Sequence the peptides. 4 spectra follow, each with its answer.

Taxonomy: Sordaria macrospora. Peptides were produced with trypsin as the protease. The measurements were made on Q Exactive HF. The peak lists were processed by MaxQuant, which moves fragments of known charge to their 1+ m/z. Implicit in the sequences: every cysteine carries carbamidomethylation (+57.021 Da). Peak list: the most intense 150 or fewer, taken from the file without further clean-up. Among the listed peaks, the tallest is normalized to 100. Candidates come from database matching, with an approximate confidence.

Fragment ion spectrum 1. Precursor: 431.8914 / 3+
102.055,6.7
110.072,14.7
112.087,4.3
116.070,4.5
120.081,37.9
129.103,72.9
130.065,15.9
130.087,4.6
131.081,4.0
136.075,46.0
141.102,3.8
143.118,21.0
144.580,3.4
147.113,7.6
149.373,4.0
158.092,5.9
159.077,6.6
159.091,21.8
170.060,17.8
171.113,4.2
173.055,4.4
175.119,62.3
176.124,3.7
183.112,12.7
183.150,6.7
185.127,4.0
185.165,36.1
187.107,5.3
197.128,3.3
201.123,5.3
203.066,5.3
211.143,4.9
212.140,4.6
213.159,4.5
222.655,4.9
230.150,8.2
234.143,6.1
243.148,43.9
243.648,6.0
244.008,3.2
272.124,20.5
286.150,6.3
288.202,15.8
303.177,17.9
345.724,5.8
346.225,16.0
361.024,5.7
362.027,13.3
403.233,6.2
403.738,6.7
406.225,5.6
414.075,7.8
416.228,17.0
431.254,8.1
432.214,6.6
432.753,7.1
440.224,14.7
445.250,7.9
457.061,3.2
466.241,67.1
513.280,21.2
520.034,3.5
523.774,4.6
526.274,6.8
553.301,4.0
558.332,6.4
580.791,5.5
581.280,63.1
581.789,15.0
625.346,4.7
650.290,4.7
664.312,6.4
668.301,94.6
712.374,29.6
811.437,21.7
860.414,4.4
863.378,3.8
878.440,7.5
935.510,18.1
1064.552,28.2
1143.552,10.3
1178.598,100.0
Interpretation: TKWPLSDYQR
Chance of being right: 99%
Also possible: none found
Theoretical neutral mass: 1292.6513 Da
Measured neutral mass: 1292.652 Da
Matched peaks: 112.087 [immonium R-NH3]; 136.075 [immonium Y]; 158.092 [y1-NH3]; 159.091 [immonium W]; 175.119 [y1]; 176.124 [y1 iso1]; 212.140 [b2-H2O]; 230.150 [b2]; 286.150 [y2-NH3]; 303.177 [y2]; 416.228 [b3]; 466.241 [y3]; 513.280 [b4]; 650.290 [y5-H2O]; 668.301 [y5]; 878.440 [y7]

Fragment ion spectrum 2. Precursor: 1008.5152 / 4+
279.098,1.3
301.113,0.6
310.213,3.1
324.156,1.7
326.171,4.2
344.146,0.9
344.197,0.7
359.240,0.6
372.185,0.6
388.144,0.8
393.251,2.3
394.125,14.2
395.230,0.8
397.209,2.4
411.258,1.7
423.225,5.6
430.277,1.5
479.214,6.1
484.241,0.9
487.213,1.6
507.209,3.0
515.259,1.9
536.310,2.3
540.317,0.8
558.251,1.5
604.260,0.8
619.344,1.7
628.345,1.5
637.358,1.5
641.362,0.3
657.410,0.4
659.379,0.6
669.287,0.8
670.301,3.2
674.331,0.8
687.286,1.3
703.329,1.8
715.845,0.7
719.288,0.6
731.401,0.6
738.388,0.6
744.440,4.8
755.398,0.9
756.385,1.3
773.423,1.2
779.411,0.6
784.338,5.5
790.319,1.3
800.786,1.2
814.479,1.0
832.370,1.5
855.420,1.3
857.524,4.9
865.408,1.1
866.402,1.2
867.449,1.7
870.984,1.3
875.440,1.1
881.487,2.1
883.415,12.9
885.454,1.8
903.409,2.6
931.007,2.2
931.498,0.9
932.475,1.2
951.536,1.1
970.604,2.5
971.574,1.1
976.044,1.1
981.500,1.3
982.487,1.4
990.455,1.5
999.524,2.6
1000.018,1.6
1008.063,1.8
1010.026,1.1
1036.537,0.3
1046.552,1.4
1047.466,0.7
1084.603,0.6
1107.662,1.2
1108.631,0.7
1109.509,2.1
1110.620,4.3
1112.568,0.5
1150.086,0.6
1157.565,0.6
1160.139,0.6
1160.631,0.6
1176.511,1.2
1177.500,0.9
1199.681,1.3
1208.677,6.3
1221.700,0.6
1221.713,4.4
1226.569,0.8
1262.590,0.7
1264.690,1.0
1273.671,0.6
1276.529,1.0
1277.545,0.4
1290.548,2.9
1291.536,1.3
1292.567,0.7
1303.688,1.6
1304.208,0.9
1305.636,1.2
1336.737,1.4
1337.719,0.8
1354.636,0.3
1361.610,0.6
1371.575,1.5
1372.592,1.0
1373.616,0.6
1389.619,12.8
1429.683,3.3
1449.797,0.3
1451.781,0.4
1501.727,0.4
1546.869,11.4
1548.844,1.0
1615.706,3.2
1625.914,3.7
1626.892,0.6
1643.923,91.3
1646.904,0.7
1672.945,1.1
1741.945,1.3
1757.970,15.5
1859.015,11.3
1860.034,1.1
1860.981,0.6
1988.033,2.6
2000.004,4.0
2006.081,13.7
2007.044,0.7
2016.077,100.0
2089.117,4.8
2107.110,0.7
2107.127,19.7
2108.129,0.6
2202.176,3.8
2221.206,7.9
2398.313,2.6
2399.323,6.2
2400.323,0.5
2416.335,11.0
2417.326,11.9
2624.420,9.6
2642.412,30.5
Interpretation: YDDIPVEASGENVPEPVLTFTNPPLDNHLISNIALAR
Chance of being right: 99%
Also possible: none found
Theoretical neutral mass: 4030.0324 Da
Measured neutral mass: 4030.032 Da
Matched peaks: 279.098 [b2]; 301.113 [internal GEN]; 310.213 [internal IPV]; 324.156 [internal PEP]; 326.171 [internal DIP]; 344.146 [internal DDI]; 359.240 [y3]; 388.144 [internal SGEN]; 394.125 [b3]; 397.209 [internal PVEA]; 411.258 [internal PVLT]; 423.225 [internal VPEP]; 430.277 [y4]; 479.214 [a4]; 484.241 [internal PVEAS]; 507.209 [b4]; 536.310 [internal PEPVL]; 604.260 [b5]; 637.358 [internal PEPVLT]; 657.410 [y6]; 659.379 [internal PVLTFT]; 703.329 [b6]; 744.440 [y7]; 832.370 [b7]; 857.524 [y8]; 881.487 [y24³⁺]; 903.409 [b8]; 970.604 [y9]; 1047.466 [b10]; 1107.662 [y10]; 1110.620 [y20²⁺]; 1160.139 [y21²⁺]; 1160.631 [y21²⁺ iso1]; 1176.511 [b11]; 1208.677 [y22²⁺]; 1221.713 [y11]; 1264.690 [y23-NH3²⁺]; 1290.548 [b12]; 1336.737 [y12]; 1389.619 [b13]; 1546.869 [y14]; 1615.706 [b15]; 1625.914 [y15-H2O]; 1626.892 [y15-NH3]; 1643.923 [y15]; 1757.970 [y16]; 1859.015 [y17]; 2006.081 [y18]; 2089.117 [y19-H2O]; 2107.127 [y19]; 2108.129 [y19 iso1]; 2398.313 [y22-H2O]; 2399.323 [y22-NH3]; 2400.323 [y22-NH3 iso1]; 2416.335 [y22]; 2417.326 [y22 iso1]; 2624.420 [y24-H2O]; 2642.412 [y24]

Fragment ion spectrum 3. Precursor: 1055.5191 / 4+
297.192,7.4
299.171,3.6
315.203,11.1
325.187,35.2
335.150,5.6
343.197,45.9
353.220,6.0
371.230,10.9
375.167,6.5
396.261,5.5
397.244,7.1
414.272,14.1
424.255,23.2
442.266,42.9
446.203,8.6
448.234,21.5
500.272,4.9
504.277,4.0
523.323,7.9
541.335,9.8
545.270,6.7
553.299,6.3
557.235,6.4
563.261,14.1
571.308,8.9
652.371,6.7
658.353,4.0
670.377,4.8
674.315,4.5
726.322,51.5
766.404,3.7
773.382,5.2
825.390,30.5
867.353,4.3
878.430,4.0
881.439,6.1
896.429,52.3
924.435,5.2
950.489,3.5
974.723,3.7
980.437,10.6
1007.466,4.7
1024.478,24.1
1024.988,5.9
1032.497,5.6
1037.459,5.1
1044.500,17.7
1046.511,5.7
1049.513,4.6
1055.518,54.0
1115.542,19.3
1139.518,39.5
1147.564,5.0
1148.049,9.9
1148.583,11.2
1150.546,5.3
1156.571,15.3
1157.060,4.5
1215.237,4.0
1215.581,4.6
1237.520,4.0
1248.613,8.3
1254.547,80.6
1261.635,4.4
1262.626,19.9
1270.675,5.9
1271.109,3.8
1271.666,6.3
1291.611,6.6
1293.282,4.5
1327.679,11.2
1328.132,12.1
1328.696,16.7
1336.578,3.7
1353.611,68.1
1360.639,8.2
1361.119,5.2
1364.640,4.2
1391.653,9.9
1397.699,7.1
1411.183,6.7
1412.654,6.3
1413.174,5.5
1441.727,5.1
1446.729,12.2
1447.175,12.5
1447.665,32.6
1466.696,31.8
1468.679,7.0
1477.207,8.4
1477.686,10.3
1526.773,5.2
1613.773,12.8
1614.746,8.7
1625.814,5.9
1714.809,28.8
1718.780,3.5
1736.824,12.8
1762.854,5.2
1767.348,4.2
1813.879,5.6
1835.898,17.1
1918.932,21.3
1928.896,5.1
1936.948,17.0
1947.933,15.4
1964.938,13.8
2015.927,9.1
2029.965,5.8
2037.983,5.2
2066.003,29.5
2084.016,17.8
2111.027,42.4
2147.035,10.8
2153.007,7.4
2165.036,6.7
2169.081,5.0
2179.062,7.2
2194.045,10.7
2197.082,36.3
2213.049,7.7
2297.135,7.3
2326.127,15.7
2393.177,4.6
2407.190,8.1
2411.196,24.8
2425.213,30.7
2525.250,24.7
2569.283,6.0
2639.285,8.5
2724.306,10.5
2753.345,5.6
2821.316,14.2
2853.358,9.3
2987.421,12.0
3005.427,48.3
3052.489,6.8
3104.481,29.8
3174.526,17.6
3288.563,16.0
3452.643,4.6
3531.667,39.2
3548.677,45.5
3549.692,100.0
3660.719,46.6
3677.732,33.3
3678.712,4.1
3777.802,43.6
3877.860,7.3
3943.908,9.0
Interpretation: VATAVVEPYNAVLATHSTLEHSDVTFLVDNEAVYDICR
Chance of being right: 99%
Also possible: none found
Theoretical neutral mass: 4218.0579 Da
Measured neutral mass: 4218.047 Da
Matched peaks: 315.203 [a4]; 325.187 [b4-H2O]; 335.150 [y2]; 343.197 [b4]; 371.230 [internal TAVV]; 375.167 [internal PYN]; 414.272 [a5]; 424.255 [b5-H2O]; 442.266 [b5]; 446.203 [internal PYNA]; 448.234 [y3]; 523.323 [b6-H2O]; 541.335 [b6]; 545.270 [internal PYNAV]; 563.261 [y4]; 652.371 [b7-H2O]; 658.353 [internal PYNAVL]; 670.377 [b7]; 726.322 [y5]; 825.390 [y6]; 878.430 [y7-H2O]; 896.429 [y7]; 1007.466 [y8-H2O]; 1055.518 [p⁴⁺]; 1139.518 [y9]; 1237.520 [y10-NH3]; 1254.547 [y10]; 1336.578 [y11-NH3]; 1353.611 [y11]; 1360.639 [y23²⁺]; 1466.696 [y12]; 1613.773 [y13]; 1714.809 [y14]; 1813.879 [y15]; 1928.896 [y16]; 2015.927 [y17]; 2153.007 [y18]; 2753.345 [b26]; 2821.316 [y24]; 2987.421 [y26-H2O]; 3005.427 [y26]; 3104.481 [y27]; 3452.643 [y30]; 3531.667 [y31-H2O]; 3660.719 [y32-H2O]; 3777.802 [y33]

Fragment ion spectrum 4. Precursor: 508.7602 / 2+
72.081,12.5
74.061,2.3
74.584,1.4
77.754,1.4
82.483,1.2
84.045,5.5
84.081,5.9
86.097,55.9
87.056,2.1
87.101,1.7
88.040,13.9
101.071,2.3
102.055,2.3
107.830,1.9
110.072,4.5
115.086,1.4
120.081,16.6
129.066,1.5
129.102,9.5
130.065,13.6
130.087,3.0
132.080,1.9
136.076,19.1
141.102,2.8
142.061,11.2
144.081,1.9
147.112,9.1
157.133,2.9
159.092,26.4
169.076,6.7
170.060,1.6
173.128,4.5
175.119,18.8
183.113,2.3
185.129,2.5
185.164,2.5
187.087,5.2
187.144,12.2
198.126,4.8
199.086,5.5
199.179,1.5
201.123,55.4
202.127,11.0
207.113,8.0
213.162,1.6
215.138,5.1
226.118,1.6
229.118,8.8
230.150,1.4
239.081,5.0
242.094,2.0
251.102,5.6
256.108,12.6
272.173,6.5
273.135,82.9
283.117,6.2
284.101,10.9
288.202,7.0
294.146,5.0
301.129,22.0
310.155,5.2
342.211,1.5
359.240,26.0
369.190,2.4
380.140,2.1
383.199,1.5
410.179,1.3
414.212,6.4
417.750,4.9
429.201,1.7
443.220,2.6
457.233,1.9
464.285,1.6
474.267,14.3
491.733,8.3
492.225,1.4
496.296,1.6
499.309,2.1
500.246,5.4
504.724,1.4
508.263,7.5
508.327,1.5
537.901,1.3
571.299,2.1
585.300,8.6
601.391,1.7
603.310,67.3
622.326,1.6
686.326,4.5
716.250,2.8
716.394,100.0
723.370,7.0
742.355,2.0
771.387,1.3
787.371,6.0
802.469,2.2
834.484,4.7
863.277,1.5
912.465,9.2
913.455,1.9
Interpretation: NWIEDAIR
Chance of being right: 99%
Also possible: none found
Theoretical neutral mass: 1015.5087 Da
Measured neutral mass: 1015.506 Da
Matched peaks: 84.045 [immonium E-H2O]; 86.097 [immonium L/I]; 87.056 [a1]; 87.101 [immonium L/I iso1]; 88.040 [immonium D]; 102.055 [immonium E]; 157.133 [internal AI-CO]; 159.092 [immonium W]; 175.119 [y1]; 185.129 [internal AI]; 273.135 [a2]; 283.117 [b2-H2O]; 284.101 [b2-NH3]; 288.202 [y2]; 301.129 [b2]; 342.211 [y3-NH3]; 359.240 [y3]; 414.212 [b3]; 429.201 [internal IEDA]; 474.267 [y4]; 500.246 [p-NH3²⁺]; 585.300 [y5-H2O]; 603.310 [y5]; 716.394 [y6]